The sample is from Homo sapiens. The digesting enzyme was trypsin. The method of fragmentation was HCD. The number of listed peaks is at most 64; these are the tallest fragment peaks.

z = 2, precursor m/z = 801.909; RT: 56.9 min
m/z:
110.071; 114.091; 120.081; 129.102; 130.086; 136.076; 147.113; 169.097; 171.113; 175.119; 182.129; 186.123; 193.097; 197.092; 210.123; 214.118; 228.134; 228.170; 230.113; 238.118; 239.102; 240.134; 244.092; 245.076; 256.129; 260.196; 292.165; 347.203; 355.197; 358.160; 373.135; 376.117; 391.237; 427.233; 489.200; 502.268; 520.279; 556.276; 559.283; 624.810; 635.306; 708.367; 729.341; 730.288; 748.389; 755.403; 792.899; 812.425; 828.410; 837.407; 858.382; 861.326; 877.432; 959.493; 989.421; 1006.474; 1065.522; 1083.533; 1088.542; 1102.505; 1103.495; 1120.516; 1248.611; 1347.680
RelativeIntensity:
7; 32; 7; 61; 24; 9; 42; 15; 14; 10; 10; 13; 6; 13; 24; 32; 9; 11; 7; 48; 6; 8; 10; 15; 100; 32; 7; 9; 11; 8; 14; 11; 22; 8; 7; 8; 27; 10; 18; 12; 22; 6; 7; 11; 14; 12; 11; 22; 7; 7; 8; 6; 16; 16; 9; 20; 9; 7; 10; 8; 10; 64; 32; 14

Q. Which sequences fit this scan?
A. (+42.01)-VNVKNEEIDEMIK
Match confidence: very strong, 99%

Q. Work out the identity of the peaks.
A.
- y1 +K, 147.113
- y2 +I, 260.196
- y3 +M, 391.237
- y4 +E, 520.279
- y5 +D, 635.306
- y6 +I, 748.389
- y7 +E, 877.432
- y8 +E, 1006.474
- y9 +N, 1120.516
- y10 +K, 1248.611
- y10++, 624.810
- y11 +V, 1347.680
- b2 +(+42.01)-VN, 256.129
- b3 +V, 355.197
- b9, 1083.533
- y1-H2O, 129.102
- y1-NH3, 130.086
- y4-H2O, 502.268
- y9-H2O, 1102.505
- y9-NH3, 1103.495
- b2-H2O, 238.118
- b2-NH3, 239.102
- b6-H2O, 708.367
- b7-H2O, 837.407
- b9-H2O, 1065.522
- a1, 114.091
- a2, 228.134
- parent-H2O++, 792.899
- int NV-CO, 186.123
- int NV, 214.118
- int VK, 228.170
- int NE, 244.092
- int DE, 245.076
- int EID, 358.160
- int NEE, 373.135
- int DEM, 376.117
- int IDEM, 489.200

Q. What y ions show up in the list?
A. y1, y2, y3, y4, y5, y6, y7, y8, y9, y10 and y11.